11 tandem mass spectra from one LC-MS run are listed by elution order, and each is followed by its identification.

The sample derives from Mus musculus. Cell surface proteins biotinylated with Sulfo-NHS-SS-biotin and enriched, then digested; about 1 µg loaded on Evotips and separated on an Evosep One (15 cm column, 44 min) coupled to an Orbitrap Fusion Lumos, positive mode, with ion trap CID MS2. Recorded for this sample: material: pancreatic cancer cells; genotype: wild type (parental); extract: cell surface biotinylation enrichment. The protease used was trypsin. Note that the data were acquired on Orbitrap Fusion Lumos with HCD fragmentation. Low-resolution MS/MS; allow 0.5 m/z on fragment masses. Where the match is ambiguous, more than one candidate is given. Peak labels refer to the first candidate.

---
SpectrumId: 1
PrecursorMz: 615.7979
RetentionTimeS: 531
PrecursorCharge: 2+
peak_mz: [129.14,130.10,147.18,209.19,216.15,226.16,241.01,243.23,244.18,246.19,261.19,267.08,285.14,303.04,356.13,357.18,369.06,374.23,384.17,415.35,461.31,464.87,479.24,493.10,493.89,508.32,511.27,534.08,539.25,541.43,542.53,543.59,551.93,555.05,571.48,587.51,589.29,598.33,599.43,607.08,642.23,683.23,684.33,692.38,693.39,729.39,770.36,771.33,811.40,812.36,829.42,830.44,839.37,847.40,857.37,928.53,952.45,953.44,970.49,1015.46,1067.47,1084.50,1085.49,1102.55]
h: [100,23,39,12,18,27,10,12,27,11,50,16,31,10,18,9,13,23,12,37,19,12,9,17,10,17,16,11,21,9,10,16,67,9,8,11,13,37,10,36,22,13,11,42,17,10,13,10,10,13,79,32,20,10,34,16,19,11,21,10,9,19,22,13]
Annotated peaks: {"b2": 129.14, "y1": 147.18, "b3": 216.15, "y2-H2O": 243.23, "y2-NH3": 244.18, "y2": 261.19, "b4-H2O": 285.14, "b4": 303.04, "y3": 374.23, "b5-H2O": 384.17, "y7^2": 415.35, "y4": 461.31, "y8^2": 464.87, "y9^2": 508.32, "a6": 511.27, "b6": 539.25, "y10^2": 551.93, "y11^2": 587.51, "y5": 589.29, "precursor-H2O^2": 607.08, "b7": 642.23, "y6": 692.38, "y6 isotope": 693.39, "b8": 770.36, "y7-H2O": 811.40, "y7-NH3": 812.36, "y7": 829.42, "y7 isotope": 830.44, "b9-H2O": 839.37, "b9": 857.37, "y8": 928.53, "b10-H2O": 952.45, "b10": 970.49, "y9": 1015.46, "b11-NH3": 1067.47, "b11": 1084.50, "y10-NH3": 1085.49, "y10": 1102.55}
Best hit: GASSVHCQSLNK [secure, 99%]
Formula: C49H83N17O18S | Bond coverage: 11 of 11 | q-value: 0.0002 | From protein: Complement component receptor 1-like protein (Cr1l, Q64735) | Location: 317-328 | Taxon: Mus musculus

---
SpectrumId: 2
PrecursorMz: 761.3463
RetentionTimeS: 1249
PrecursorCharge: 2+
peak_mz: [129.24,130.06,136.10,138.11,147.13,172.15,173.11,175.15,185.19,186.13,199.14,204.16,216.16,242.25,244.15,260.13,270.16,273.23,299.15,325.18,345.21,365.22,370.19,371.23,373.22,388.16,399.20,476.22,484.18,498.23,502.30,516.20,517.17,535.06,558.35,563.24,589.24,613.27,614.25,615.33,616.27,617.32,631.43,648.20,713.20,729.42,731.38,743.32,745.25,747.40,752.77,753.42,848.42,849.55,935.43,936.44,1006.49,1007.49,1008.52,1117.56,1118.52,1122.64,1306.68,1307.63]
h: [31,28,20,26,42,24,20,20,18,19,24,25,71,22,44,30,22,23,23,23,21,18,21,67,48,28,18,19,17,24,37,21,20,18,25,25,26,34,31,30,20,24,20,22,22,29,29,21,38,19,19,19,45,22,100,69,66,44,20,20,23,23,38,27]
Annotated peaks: {"y1": 147.13, "b2-NH3": 199.14, "b2": 216.16, "y2-H2O": 242.25, "y2": 260.13, "b3": 273.23, "b4-H2O": 370.19, "y3": 373.22, "b4": 388.16, "b5-H2O": 498.23, "y4": 502.30, "b5": 516.20, "y6": 745.25, "y7": 848.42, "y7 isotope": 849.55, "y8": 935.43, "y8 isotope": 936.44, "y9": 1006.49, "y9 isotope": 1007.49, "y10-NH3": 1117.56, "y12": 1306.68, "y12 isotope": 1307.63}
Best hit: TNGDQASCENELLK [secure, 99%]
Formula: C60H100N18O26S | Bond coverage: 11 of 13 | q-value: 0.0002 | From protein: Insulin receptor (Insr, P15208) | Location: 488-501 | Taxon: Mus musculus

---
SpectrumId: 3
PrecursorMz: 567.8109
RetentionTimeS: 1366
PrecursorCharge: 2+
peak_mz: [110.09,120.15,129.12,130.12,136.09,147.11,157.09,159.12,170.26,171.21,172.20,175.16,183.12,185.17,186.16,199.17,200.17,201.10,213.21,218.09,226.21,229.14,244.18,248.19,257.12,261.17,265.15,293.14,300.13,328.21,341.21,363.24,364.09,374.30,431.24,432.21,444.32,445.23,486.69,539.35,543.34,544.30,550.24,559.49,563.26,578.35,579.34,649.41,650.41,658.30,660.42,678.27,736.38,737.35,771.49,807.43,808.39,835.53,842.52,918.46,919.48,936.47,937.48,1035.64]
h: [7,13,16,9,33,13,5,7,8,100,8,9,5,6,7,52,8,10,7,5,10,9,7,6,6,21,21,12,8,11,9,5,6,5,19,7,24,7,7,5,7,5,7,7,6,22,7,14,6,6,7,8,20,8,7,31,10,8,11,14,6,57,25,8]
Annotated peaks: {"imm F": 120.15, "y1-H2O": 129.12, "y1": 147.11, "a2": 171.21, "b2": 199.17, "y2-NH3": 244.18, "y2": 261.17, "a3": 300.13, "b3": 328.21, "y3": 374.30, "y4": 431.24, "y4 isotope": 432.21, "b6-H2O": 539.35, "y5": 578.35, "y5 isotope": 579.34, "y6": 649.41, "y6 isotope": 650.41, "y7": 736.38, "y7 isotope": 737.35, "y8": 807.43, "y8 isotope": 808.39, "y9-H2O": 918.46, "y9": 936.47, "y9 isotope": 937.48, "y10": 1035.64}
Best hit: VVEASAFGINK [secure, 99%]
Formula: C51H83N13O16 | Bond coverage: 10 of 10 | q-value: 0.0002 | From protein: Vascular endothelial growth factor receptor 3 (Flt4, P35917) | Location: 859-869 | Taxon: Mus musculus

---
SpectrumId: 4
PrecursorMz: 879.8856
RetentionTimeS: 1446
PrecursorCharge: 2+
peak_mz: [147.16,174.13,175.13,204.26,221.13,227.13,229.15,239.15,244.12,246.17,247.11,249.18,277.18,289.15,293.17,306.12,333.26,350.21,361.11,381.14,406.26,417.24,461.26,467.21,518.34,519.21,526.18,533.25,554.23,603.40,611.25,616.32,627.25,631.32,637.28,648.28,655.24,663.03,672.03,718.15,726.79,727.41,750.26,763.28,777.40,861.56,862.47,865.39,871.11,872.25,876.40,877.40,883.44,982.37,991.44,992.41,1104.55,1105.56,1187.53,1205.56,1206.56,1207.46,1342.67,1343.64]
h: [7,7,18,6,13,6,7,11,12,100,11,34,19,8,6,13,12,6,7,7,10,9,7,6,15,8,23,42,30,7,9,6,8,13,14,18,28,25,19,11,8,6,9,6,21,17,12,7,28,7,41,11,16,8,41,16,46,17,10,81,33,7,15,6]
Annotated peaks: {"b1": 174.13, "y1": 175.13, "y2-NH3": 229.15, "y2": 246.17, "b2": 289.15, "y3": 361.11, "b3": 417.24, "a4": 526.18, "y5": 533.25, "b4": 554.23, "y11^2": 603.40, "a5": 627.25, "y6-NH3": 631.32, "b5-H2O": 637.28, "y6": 648.28, "b5": 655.24, "y12-H2O^2": 663.03, "y12^2": 672.03, "b6-H2O": 750.26, "y7": 777.40, "b7-H2O": 865.39, "precursor-H2O^2": 871.11, "y8": 876.40, "y8 isotope": 877.40, "b7": 883.44, "b8": 982.37, "y9": 991.44, "y9 isotope": 992.41, "y10": 1104.55, "y10 isotope": 1105.56, "y11-H2O": 1187.53, "y11": 1205.56, "y11 isotope": 1206.56, "y12": 1342.67, "y12 isotope": 1343.64}
Best hit: (ac)-MDQHTLDVEDTADAR [secure, 99%]
Formula: C70H111N21O30S | Bond coverage: 13 of 14 | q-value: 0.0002 | From protein: Tumor necrosis factor ligand superfamily member 9 (Tnfsf9, P41274) | Location: 1-15 | Taxon: Mus musculus

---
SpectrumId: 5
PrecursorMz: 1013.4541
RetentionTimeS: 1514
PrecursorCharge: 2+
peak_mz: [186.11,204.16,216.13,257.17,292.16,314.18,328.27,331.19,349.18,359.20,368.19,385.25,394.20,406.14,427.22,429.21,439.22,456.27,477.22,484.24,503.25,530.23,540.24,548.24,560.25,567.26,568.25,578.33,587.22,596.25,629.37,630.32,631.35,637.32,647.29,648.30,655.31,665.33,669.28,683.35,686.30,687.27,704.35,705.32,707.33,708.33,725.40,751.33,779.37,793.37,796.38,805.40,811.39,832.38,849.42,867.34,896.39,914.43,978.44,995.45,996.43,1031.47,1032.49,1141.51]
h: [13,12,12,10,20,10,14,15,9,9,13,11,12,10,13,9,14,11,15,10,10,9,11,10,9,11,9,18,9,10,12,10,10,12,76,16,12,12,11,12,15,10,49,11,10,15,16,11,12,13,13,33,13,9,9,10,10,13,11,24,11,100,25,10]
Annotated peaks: {"y3-H2O": 331.19, "y3": 349.18, "b3-H2O": 394.20, "b4": 540.24, "b5-NH3": 637.32, "y7": 647.29, "y7 isotope": 648.30, "y8-H2O": 686.30, "y8": 704.35, "y8 isotope": 705.32, "b6-H2O": 707.33, "b6-NH3": 708.33, "b6": 725.40, "b7-NH3": 779.37, "b7": 796.38, "y9": 805.40, "b8-H2O": 849.42, "b8": 867.34, "b9-NH3": 978.44, "b9": 995.45, "b9 isotope": 996.43, "y11": 1031.47, "y11 isotope": 1032.49, "y12-H2O": 1141.51}
Best hit: FTYQNAAAQPETGPGGSQCV [probable, 90%]
Formula: C86H128N24O31S | Bond coverage: 9 of 19 | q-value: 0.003 | From protein: Tumor necrosis factor receptor superfamily member 10B (Tnfrsf10b, Q9QZM4) | Location: 362-381 | Taxon: Mus musculus

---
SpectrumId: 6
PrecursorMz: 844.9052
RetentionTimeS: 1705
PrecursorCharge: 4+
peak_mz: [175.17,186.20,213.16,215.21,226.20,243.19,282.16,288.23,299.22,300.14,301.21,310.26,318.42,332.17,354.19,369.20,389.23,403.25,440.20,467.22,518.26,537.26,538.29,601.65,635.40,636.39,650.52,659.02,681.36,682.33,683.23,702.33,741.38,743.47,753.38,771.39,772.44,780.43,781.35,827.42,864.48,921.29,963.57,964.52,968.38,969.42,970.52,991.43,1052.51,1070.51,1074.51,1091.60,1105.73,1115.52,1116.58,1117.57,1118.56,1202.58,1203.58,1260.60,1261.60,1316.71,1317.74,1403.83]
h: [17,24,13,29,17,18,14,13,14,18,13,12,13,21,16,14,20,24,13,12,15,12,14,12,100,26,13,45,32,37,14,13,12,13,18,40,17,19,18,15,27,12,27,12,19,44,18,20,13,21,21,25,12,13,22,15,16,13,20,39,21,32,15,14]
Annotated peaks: {"y1": 175.17, "y2": 288.23, "y5^2": 318.42, "b3": 332.17, "b4": 403.25, "y4": 538.29, "y5": 635.40, "y5 isotope": 636.39, "y11^2": 659.02, "b8-H2O or b16-H2O^2": 753.38, "b8": 771.39, "b8 isotope": 772.44, "y7": 864.48, "y8": 963.57, "y8 isotope": 964.52, "b11-H2O": 1052.51, "b11": 1070.51, "y9": 1091.60, "y20^2": 1105.73, "y11": 1316.71, "y11 isotope": 1317.74, "y12": 1403.83}
Best hit: APYAPGTLPDSPPDSGSEAYSPQQVNDPHLLR [probable, 90%]
Formula: C148H222N40O51 | Bond coverage: 14 of 31 | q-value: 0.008 | From protein: Myelin regulatory factor (Myrf, Q3UR85) | Location: 128-159 | Taxon: Mus musculus

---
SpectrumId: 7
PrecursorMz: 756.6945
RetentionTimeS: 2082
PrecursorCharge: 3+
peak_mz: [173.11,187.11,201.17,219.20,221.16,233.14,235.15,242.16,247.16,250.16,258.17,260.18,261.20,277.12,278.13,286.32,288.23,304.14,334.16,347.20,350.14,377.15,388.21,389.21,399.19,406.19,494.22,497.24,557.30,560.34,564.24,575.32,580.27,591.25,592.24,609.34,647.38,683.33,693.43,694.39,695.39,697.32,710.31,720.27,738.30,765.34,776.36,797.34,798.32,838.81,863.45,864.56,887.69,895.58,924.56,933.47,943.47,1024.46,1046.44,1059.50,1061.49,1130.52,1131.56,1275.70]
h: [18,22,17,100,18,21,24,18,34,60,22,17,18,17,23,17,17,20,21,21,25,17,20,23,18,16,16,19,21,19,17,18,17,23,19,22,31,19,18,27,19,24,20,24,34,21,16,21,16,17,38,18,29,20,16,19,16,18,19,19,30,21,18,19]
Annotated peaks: {"a2": 219.20, "b2": 247.16, "y2-NH3": 258.17, "y3": 388.21, "y5": 560.34, "y6": 647.38, "b12-H2O^2": 694.39, "b13-H2O^2 or b13-NH3^2": 738.30, "y7": 776.36, "y15^2": 838.81, "y8": 863.45, "y8 isotope": 864.56, "y16^2": 887.69}
Best hit: FVFTPHMEAECLSESTALQK [probable, 90%]
Formula: C100H154N24O32S2 | Bond coverage: 8 of 19 | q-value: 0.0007 | From protein: Fatty acid synthase (Fasn, P19096) | Location: 1118-1137 | Taxon: Mus musculus

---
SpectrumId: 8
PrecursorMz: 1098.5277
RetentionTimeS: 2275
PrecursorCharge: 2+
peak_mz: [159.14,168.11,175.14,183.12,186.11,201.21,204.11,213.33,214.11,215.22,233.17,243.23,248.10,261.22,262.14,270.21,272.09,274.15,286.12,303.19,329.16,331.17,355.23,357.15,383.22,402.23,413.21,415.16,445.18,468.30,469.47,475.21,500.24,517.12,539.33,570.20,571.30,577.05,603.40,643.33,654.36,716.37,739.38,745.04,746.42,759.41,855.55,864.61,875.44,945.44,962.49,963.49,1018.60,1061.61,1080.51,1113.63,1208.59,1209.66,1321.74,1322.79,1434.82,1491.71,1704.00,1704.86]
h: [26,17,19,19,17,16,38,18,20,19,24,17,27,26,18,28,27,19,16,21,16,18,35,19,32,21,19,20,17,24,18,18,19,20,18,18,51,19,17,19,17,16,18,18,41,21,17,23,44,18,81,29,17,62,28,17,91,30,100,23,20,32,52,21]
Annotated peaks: {"y1": 175.14, "b3": 248.10, "y2-H2O": 270.21, "y3": 402.23, "b5-H2O": 475.21, "y7": 746.42, "y8": 875.44, "y9-NH3": 945.44, "y9": 962.49, "y9 isotope": 963.49, "y10": 1061.61, "y11": 1208.59, "y11 isotope": 1209.66, "y12": 1321.74, "y12 isotope": 1322.79, "y13": 1434.82, "y14": 1491.71, "y16": 1704.00, "y16 isotope": 1704.86}
Best hit: SCGMNPDGIIFVSEGSTVNLR [secure, 99%]
Formula: C92H150N26O32S2 | Bond coverage: 12 of 20 | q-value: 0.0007 | From protein: Metal transporter CNNM4 (Cnnm4, Q69ZF7) | Location: 54-74 | Taxon: Mus musculus

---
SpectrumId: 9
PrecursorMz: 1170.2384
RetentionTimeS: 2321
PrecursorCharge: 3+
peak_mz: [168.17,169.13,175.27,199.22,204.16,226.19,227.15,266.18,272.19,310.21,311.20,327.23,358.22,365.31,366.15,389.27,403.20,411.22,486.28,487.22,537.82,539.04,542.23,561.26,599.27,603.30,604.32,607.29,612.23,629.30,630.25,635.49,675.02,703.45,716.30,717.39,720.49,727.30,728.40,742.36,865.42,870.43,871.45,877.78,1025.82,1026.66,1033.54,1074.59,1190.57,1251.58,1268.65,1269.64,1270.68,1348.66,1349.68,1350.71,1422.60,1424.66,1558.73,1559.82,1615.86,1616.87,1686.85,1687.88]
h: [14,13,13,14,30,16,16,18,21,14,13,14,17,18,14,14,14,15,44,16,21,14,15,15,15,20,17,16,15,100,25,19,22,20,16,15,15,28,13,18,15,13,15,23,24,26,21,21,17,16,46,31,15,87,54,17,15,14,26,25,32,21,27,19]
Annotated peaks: {"y1": 175.27, "y2": 272.19, "y3": 403.20, "b7": 599.27, "y5": 629.30, "y5 isotope": 630.25, "y11^2": 675.02, "b9": 727.30, "b9 isotope": 728.40, "y6": 742.36, "y7": 870.43, "y8": 1033.54, "y10": 1251.58, "b14": 1268.65, "b14 isotope": 1269.64, "y11": 1348.66, "y11 isotope": 1349.68, "y13": 1558.73, "y13 isotope": 1559.82, "y14": 1615.86, "y14 isotope": 1616.87, "y15": 1686.85, "y15 isotope": 1687.88}
Best hit: GSIAQAAGAPQTQSSCPPAVAGPLPSMYQIPEMPR [secure, 99%]
Formula: C151H242N42O48S3 | Bond coverage: 15 of 34 | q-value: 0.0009 | From protein: Neurogenic locus notch homolog protein 2 (Notch2, O35516) | Location: 2315-2349 | Taxon: Mus musculus

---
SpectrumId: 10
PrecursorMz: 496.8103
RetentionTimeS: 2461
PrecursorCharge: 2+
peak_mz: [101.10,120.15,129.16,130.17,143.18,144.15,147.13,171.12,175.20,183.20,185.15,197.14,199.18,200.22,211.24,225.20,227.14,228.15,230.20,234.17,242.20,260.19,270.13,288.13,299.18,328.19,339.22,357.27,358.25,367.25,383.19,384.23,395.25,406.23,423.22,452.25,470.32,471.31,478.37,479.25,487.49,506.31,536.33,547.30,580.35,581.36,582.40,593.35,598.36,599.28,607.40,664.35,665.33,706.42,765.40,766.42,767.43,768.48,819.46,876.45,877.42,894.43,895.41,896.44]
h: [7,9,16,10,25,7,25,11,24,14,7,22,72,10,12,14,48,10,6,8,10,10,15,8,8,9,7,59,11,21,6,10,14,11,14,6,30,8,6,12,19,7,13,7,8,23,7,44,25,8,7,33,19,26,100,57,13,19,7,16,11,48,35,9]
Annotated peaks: {"y1-H2O": 129.16, "y1": 147.13, "a2": 197.14, "b2": 225.20, "y2-H2O": 242.20, "y2": 260.19, "y3-H2O": 339.22, "y3": 357.27, "y3 isotope": 358.25, "a4": 367.25, "b4": 395.25, "y4-H2O": 452.25, "y4": 470.32, "y4 isotope": 471.31, "b5-NH3": 506.31, "y5-H2O": 580.35, "y5-NH3": 581.36, "y5-NH3 isotope": 582.40, "y5": 598.36, "y5 isotope": 599.28, "y7": 768.48}
Best hit: (pyro)-QLGLQLPLK [secure, 99%]
Formula: C47H81N11O12 | Bond coverage: 6 of 8 | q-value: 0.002 | From protein: Hepatocyte growth factor receptor (Met, P16056) | Location: 807-815 | Taxon: Mus musculus

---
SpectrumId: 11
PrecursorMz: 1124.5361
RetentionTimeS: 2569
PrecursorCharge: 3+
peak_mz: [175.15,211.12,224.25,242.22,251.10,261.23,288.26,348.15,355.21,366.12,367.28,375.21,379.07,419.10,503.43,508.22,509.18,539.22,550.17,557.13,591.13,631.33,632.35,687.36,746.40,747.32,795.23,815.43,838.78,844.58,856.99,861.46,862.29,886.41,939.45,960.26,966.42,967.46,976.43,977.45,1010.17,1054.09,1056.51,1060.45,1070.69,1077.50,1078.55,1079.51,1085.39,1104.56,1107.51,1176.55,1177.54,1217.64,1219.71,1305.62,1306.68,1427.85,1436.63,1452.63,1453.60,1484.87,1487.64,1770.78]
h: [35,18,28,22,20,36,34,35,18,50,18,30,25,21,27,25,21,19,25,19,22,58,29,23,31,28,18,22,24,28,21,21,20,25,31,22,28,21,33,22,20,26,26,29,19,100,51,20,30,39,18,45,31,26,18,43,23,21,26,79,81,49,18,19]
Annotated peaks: {"y1": 175.15, "a2": 251.10, "y2": 288.26, "y3": 375.21, "b4-H2O": 419.10, "y4": 503.43, "y9^2": 539.22, "b5": 550.17, "b10^2": 591.13, "y5": 631.33, "y5 isotope": 632.35, "y6": 746.40, "y7": 861.46, "y17^2 or b18^2": 960.26, "y8": 976.43, "y8 isotope": 977.45, "a9": 1056.51, "y9-NH3": 1060.45, "y9": 1077.50, "y9 isotope": 1078.55, "y10": 1176.55, "y10 isotope": 1177.54, "y11": 1305.62, "y11 isotope": 1306.68, "y12 or b13": 1452.63}
Best hit: DYTGLFFCHPLSAPGSLIFEVTDDDQQSLR [secure, 99%]
Formula: C151H223N37O49S | Bond coverage: 13 of 29 | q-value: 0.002 | From protein: Cadherin-17 (Cdh17, Q9R100) | Location: 669-698 | Taxon: Mus musculus